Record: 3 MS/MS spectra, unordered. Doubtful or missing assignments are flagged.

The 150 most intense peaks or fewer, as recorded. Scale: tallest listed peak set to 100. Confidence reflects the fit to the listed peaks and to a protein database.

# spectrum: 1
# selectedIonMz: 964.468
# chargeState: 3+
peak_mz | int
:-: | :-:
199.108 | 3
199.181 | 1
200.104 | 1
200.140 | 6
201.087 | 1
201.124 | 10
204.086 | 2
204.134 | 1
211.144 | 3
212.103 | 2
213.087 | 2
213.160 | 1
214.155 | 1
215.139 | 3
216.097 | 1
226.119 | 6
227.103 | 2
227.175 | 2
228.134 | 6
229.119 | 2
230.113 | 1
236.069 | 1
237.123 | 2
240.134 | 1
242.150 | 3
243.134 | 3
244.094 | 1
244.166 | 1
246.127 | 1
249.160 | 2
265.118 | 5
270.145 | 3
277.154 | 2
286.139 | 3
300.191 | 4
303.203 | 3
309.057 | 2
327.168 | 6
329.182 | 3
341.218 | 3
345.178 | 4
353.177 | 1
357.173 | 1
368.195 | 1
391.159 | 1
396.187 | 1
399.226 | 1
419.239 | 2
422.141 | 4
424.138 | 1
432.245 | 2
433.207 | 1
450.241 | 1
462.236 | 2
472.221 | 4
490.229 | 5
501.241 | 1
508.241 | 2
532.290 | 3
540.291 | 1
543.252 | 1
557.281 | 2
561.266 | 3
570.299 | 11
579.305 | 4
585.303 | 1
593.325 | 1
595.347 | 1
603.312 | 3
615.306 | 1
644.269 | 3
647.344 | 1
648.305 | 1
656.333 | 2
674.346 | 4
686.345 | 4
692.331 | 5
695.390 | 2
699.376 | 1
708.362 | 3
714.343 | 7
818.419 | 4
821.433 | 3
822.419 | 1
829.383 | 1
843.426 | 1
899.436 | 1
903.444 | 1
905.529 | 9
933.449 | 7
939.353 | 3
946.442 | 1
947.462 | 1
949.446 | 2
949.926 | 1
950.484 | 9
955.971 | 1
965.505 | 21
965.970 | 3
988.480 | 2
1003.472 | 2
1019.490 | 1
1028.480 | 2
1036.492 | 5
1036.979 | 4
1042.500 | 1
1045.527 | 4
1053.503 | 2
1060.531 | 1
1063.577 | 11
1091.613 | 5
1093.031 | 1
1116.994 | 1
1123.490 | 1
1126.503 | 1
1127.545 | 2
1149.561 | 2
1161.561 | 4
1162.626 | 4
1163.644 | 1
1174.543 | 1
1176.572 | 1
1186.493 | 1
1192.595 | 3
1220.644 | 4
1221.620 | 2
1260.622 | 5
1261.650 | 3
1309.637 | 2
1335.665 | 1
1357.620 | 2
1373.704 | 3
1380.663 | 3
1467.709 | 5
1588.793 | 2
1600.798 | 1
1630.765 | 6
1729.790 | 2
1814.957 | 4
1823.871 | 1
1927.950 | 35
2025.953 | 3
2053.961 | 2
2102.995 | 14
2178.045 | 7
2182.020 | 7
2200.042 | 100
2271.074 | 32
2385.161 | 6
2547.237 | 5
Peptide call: GSVTYIAPPGNYDASDVVLELEFEGVK with a sodium ion in place of a proton (+21.982 Da) (unlocalised)
How sure: 90%
Fragment matches:
mz,ion
201.124,int(VT)
213.160,int(VL)
215.139,int(LE-CO)
226.119,b3-H2O
237.123,int(TY-CO)
243.134,int(LE)
249.160,int(YI-CO)
265.118,int(TY)
277.154,int(YI)
286.139,int(EGV)
303.203,y3
327.168,b4-H2O
345.178,b4
432.245,y4
433.207,int(FEGV)
490.229,b5-H2O
508.241,b5
532.290,y9²⁺
579.305,y5
603.312,b6-H2O
674.346,b7-H2O
708.362,y6
821.433,y7
933.449,y8-NH3
950.484,y8
1003.472,y18²⁺
1063.577,y9
1127.545,y21-NH3²⁺
1162.626,y10
1192.595,y22²⁺
1357.620,b13
1729.790,b17
2053.961,b20-NH3
2102.995,y19
2182.020,y20-H2O
2200.042,y20
2271.074,y21
2547.237,y23

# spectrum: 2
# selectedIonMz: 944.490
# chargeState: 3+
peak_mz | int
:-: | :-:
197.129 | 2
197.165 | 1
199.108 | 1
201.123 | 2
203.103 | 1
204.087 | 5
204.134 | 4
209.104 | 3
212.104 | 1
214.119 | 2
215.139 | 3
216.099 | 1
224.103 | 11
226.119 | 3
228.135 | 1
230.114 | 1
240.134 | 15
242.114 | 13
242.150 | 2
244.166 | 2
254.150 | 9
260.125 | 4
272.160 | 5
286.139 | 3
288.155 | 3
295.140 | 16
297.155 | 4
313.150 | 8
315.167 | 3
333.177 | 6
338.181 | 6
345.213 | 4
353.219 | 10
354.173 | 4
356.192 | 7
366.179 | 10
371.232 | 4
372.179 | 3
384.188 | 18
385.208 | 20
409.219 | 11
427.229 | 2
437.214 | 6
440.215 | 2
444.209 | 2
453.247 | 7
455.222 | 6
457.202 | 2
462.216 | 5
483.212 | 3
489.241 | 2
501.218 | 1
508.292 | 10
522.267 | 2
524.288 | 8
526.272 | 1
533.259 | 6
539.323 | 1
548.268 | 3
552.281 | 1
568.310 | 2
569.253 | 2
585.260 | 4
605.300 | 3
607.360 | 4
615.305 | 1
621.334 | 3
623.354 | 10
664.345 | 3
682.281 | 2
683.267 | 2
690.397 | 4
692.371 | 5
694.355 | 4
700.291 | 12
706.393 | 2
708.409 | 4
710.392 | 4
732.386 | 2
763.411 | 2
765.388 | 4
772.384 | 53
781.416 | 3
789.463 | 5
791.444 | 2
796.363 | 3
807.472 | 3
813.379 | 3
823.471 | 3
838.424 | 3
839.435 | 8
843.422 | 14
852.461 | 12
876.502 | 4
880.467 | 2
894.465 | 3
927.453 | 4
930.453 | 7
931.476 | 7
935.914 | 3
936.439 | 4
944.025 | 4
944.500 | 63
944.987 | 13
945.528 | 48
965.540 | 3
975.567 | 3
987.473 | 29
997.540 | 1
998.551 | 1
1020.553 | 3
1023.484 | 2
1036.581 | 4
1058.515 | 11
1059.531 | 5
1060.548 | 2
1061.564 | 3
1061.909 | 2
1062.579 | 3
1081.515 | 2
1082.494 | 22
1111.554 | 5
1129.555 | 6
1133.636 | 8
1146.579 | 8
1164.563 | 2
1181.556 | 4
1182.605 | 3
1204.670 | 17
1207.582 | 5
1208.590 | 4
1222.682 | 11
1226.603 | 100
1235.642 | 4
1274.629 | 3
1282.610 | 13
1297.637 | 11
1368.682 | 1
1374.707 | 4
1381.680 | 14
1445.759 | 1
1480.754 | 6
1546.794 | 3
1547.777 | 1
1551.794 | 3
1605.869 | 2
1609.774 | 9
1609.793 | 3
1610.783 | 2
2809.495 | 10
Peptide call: LASVPAGGAVAVSAAPGSAAPAAGSAPAAAEEK[Carbamidomethyl]
How sure: 55%
Could also be: LASVPAGGAVAVSAAPGSAAPAAGSAPAAAEE[Carbamidomethyl]K, probability 20%
Fragment matches (best match):
mz,ion
197.129,int(VP)
204.134,y1
212.104,int(SAA-H2O)
214.119,int(AAA)
216.099,int(GSA)
224.103,int(PGS-H2O)
226.119,int(PAG)
228.135,int(GAV)
230.114,int(SAA)
240.134,int(AAP)
242.114,int(PGS)
242.150,int(AVA)
244.166,a3
254.150,b3-H2O
272.160,b3
297.155,int(AAPG)
313.150,int(APGS)
315.167,y2-H2O
333.177,y2
353.219,b4-H2O
371.232,b4
384.188,int(PGSAA)
440.215,int(PAAAE)
444.209,y3-H2O
453.247,int(PAGGAV)
455.222,int(PAAGSA)
462.216,y3
533.259,y4
539.323,b6
569.253,int(PAAAEE)
605.300,y13-NH3²⁺
706.393,b9-H2O
772.384,y7
823.471,b10
843.422,y8
876.502,b11-H2O
930.453,y9
975.567,b12-H2O
987.473,y10
1058.515,y11
1111.554,y12-H2O
1129.555,y12
1133.636,b14-H2O
1182.605,y28²⁺
1204.670,b15-H2O
1222.682,b15
1226.603,y13
1297.637,y14
1368.682,y15
1445.759,b18-H2O
1605.869,b20
1609.774,y18
1610.783,y18 iso1

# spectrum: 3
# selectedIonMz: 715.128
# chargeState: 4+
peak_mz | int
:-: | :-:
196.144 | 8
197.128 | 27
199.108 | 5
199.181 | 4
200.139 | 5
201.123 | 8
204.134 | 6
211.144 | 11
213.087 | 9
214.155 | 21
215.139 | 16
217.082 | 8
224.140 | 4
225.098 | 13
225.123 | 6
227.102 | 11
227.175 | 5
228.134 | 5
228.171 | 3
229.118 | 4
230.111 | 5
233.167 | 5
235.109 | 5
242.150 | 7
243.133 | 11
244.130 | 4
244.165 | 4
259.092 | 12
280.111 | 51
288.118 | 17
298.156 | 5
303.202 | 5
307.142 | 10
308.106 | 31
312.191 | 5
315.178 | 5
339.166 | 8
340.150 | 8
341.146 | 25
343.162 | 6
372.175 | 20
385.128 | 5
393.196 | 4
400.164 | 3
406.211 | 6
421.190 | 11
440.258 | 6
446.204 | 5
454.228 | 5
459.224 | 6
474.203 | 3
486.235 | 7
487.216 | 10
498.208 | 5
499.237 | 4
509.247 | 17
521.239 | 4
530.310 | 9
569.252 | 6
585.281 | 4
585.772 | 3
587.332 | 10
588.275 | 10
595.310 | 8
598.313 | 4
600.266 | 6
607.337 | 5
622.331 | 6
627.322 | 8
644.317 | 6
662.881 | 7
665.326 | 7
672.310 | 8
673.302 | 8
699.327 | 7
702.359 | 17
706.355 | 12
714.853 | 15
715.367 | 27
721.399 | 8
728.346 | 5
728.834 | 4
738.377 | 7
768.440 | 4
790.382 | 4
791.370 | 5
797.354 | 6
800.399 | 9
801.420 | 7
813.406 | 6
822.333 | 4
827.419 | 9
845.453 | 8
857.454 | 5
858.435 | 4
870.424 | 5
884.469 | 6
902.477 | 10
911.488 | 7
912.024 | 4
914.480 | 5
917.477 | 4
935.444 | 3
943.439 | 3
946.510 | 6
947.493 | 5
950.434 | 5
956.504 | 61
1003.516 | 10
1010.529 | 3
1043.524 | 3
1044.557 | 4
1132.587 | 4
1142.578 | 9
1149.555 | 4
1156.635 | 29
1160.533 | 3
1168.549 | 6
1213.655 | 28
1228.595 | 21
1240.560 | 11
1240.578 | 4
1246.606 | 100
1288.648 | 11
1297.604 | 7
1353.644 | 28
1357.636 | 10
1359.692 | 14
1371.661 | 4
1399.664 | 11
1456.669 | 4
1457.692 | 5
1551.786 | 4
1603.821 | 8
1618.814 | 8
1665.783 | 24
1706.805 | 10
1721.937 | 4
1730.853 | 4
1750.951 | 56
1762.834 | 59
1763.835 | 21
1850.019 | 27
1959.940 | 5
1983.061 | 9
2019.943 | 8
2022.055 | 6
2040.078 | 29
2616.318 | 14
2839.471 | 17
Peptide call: unknown

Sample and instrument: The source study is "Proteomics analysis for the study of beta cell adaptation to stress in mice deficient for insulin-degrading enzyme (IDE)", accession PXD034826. The sample was prepared from Mus musculus. Cleavage enzyme: trypsin. Spectrometer: timsTOF. These are deconvoluted peaks, so an ion of higher charge, the precursor included, can appear at its 1+ m/z.